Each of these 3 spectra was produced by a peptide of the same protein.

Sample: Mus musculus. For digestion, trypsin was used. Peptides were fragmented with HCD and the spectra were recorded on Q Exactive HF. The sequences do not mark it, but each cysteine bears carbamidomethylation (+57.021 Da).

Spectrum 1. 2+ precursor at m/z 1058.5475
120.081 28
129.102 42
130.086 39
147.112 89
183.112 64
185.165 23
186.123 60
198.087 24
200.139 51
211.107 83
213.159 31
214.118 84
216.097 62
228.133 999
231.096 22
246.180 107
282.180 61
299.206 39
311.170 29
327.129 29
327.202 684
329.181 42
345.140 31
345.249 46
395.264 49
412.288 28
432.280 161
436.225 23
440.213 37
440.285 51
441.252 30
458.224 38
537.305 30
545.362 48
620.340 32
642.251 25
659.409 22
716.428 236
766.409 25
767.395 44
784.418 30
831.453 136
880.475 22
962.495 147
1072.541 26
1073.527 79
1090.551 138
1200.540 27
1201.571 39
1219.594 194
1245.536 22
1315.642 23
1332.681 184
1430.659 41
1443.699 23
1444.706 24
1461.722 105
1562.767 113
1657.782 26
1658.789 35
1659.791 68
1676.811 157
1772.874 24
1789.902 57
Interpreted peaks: y1+ at 147.112, y2+ at 246.180, y3+ at 345.249, y4+ at 432.280, y5+ at 545.362, y6+ at 659.409, y7+ at 716.428, y8+ at 831.453, y9+ at 962.495, y10+ at 1090.551, y11+ at 1219.594, y12+ at 1332.681, y13+ at 1461.722, y14+ at 1562.767, y15+ at 1676.811, y16+ at 1789.902, b2+ at 228.133, b3+ at 327.202, b4+ at 440.285, b7+ at 784.418, y1-H2O+ at 129.102, y1-NH3+ at 130.086, y10-H2O+ at 1072.541, y10-NH3+ at 1073.527, y12-NH3+ at 1315.642, y13-H2O+ at 1443.699, y13-NH3+ at 1444.706, y15-H2O+ at 1658.789, y15-NH3+ at 1659.791, y16-NH3+ at 1772.874, b2-NH3+ at 211.107, b5-NH3+ at 537.305, b7-H2O+ at 766.409, b7-NH3+ at 767.395, b8-NH3+ at 880.475, a2+ at 200.139, a3+ at 299.206, a4+ at 412.288, internal VL-CO at 185.165, internal NV-CO at 186.123, internal NT-H2O at 198.087, internal VL at 213.159, internal NV at 214.118, internal NT at 216.097, internal TE at 231.096, internal LNT-H2O at 311.170, internal NTE-H2O at 327.129, internal LNT at 329.181, internal NTE at 345.140, internal LNTE at 458.224
Assignment: INVLNTELEQMDGNLSVVK
Assignment confidence: 0.99

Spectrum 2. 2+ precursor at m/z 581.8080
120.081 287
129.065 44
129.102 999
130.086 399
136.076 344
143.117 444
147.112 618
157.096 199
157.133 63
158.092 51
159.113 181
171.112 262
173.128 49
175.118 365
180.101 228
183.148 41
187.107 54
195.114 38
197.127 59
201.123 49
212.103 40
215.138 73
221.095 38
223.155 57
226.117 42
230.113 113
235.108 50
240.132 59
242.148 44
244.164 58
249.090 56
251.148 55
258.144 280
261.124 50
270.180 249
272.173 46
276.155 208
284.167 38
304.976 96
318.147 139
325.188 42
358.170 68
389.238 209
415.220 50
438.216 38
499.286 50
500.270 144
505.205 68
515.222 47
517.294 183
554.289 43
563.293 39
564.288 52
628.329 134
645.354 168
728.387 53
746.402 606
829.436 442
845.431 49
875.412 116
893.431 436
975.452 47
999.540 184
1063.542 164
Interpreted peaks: y1+ at 147.112, y2+ at 276.155, y3+ at 389.238, y4+ at 517.294, y5+ at 645.354, y6+ at 746.402, y7+ at 893.431, y9+ at 1063.542, b2+ at 157.096, b3+ at 270.180, y1-NH3+ at 130.086, y2-H2O+ at 258.144, y4-H2O+ at 499.286, y4-NH3+ at 500.270, y5-NH3+ at 628.329, y6-H2O+ at 728.387, y7-CH4SO+ at 829.436, y7-H2O++ at 438.216, y9-CH4SO+ at 999.540, a2+ at 129.102, internal GI-CO at 143.117, internal GI at 171.112, internal TQ-H2O at 212.103, internal M[+15.9949]T-CO at 221.095, internal TQ at 230.113, internal QL at 242.148, internal M[+15.9949]T at 249.090, internal IM[+15.9949] at 261.124, internal GIM[+15.9949] at 318.147, internal TQQ at 358.170, internal M[+15.9949]TQQ at 505.205
Assignment: VGIM[+15.9949]TQQLEK
Assignment confidence: 0.99

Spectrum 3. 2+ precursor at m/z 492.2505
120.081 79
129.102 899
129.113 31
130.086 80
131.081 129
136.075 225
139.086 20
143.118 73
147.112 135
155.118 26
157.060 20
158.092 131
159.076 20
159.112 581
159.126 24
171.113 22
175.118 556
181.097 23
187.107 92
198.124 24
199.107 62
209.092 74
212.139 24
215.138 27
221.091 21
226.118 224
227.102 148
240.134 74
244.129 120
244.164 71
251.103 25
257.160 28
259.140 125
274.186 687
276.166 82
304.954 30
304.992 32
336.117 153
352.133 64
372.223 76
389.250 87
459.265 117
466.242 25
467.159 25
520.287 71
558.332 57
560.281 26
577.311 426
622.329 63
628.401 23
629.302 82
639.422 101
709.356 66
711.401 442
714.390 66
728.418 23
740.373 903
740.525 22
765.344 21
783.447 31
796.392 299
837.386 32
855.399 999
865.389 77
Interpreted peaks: y1+ at 175.118, y2+ at 276.166, y3+ at 389.250, y4+ at 520.287, y5+ at 577.311, y6+ at 740.373, y7+ at 855.399, b2+ at 244.129, y1-NH3+ at 158.092, y2-NH3+ at 259.140, y3-NH3+ at 372.223, y5-NH3+ at 560.281, y7-H2O+ at 837.386, b2-H2O+ at 226.118, b2-NH3+ at 227.102, internal LT at 215.138, internal YG at 221.091, internal DYG at 336.117, internal YGM at 352.133, internal DYGM at 467.159, immonium R at 129.113, immonium Y at 136.075
Assignment: KDYGMLTR
Assignment confidence: 0.99
Probable co-eluting peptide: SVSSYGNIR, charge 2, m/z 491.75; its peaks: b2+ at 187.107, y4+ at 459.265, y5+ at 622.329, y6+ at 709.356, y7+ at 796.392

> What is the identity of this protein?
Structural maintenance of chromosomes protein 1B (Smc1b, Q920F6).

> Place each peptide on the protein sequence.
INVLNTELEQMDGNLSVVK (235-253), KDYGMLTR (268-275), VGIMTQQLEK (386-395).

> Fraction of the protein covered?
Sequence coverage: 37/1248 residues, 3%.